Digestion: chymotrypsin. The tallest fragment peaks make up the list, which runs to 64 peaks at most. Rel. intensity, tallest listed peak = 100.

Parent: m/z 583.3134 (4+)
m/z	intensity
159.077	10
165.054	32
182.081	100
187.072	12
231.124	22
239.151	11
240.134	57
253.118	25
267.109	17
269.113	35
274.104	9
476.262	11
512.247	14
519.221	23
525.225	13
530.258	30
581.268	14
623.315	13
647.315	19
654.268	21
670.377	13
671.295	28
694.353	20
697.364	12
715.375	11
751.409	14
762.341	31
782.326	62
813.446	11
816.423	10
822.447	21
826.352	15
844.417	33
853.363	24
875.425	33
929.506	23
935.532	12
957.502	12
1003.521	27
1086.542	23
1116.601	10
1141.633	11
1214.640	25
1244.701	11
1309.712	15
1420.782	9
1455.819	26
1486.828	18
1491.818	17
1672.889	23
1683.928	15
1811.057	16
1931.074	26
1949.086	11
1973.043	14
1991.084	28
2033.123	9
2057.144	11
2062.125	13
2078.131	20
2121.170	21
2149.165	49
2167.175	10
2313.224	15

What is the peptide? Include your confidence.
SGEKQKGEIEKIKIDKHEAY
Conf.: 0.99

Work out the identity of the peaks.
182.081: y1, 2149.165: b19, 875.425: y7, 844.417: b8, 762.341: y6, 530.258: b5, 1003.521: y8, 1931.074: b17-H2O, 1455.819: b13, 1214.640: b11, 253.118: y2, 929.506: a9, 1672.889: y14, 519.221: y4, 1086.542: b10, 2121.170: a19, 2078.131: b18, 647.315: y5, 1486.828: y12, 267.109: int(HE), 1683.928: b15, 1309.712: b12-H2O, 512.247: b5-H2O, 187.072: int(GE), 697.364: b7-H2O, 957.502: b9, 1244.701: y10, 715.375: b7, 1949.086: b17, 2057.144: y17, 159.077: int(GE-CO), 1116.601: y9, 816.423: a8, 274.104: b3

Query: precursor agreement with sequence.
The calculated m/z is 583.3142, so the error is -1.4 ppm.